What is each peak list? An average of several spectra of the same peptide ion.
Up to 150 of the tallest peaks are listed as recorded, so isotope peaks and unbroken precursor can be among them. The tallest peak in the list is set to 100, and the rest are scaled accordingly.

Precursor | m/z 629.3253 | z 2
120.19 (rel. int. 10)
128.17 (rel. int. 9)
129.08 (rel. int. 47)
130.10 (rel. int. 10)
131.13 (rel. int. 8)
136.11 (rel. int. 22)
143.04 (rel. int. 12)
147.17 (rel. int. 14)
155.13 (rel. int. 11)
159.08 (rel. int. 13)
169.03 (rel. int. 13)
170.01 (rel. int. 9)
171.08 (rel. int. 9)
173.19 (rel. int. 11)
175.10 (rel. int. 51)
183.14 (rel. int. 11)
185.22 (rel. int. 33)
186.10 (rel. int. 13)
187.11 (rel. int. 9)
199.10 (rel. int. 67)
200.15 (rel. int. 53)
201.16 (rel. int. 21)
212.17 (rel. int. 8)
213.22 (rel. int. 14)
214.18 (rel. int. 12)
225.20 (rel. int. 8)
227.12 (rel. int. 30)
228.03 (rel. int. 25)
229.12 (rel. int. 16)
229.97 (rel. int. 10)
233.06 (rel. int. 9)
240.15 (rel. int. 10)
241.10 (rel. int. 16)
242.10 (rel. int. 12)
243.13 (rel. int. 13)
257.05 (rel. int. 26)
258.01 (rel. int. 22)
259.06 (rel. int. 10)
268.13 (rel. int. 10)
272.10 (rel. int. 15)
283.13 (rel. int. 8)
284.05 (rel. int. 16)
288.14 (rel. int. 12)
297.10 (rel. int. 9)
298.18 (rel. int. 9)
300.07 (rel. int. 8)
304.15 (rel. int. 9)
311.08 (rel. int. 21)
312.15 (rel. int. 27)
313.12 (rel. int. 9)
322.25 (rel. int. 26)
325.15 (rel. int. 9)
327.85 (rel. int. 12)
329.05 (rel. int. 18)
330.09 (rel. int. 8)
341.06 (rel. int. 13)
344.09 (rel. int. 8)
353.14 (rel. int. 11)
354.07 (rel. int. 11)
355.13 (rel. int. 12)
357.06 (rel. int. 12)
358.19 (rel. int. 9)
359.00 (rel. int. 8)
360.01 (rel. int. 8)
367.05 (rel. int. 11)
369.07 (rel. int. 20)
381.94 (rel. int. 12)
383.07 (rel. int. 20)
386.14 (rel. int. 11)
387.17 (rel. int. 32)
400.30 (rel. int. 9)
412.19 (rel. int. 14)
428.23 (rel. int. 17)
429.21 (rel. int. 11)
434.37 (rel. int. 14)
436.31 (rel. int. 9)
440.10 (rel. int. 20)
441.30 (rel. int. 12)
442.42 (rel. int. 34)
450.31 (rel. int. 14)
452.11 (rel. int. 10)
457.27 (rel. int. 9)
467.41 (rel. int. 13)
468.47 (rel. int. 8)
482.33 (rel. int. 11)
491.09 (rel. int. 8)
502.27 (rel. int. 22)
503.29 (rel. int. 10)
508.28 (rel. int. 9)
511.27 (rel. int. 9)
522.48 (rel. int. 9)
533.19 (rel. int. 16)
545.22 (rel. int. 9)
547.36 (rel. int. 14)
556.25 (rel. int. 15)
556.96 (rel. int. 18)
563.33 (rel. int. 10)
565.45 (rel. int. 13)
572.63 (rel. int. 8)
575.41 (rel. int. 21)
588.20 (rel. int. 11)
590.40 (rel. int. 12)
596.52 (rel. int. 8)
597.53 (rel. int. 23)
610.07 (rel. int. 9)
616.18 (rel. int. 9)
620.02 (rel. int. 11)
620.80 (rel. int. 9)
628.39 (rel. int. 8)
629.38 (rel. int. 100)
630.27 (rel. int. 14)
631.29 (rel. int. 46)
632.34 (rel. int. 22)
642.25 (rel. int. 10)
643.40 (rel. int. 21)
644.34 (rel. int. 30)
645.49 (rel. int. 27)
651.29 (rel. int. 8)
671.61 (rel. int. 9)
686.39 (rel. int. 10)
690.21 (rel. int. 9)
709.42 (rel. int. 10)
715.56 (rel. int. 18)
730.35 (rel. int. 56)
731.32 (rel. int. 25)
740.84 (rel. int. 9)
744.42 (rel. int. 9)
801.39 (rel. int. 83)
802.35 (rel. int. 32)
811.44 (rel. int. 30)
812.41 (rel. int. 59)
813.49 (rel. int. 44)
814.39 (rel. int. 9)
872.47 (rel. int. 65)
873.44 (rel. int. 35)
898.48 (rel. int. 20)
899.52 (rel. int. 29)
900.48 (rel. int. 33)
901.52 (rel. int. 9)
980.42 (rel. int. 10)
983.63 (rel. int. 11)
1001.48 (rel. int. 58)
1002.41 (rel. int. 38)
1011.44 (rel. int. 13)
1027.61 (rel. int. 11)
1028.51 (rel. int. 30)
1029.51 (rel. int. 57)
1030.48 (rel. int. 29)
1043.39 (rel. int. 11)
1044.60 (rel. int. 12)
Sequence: GAQEAAVEDVLR
How sure: high, 99%
Modified residues: none
Share of listed intensity explained: 23%
Ions assigned:
y(7)	801.39
y(8)	872.47
y(9)	1001.48
y(6)	730.35
y(1)	175.10
b(2)	129.08
y(9) isotope	1002.41
y(8) isotope	873.44
y(7) isotope	802.35
y(3)	387.17
b(3)	257.05
y(6) isotope	731.32
y(4)	502.27
b(5)-NH3	440.10
b(4)-NH3	369.07
y(2)	288.14
b(4)	386.14
b(3)-NH3	240.15

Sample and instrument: Organism: Zea mays. The peptide ions were fragmented by HCD. Fragments were measured at unit resolution, so match them within 0.5 m/z.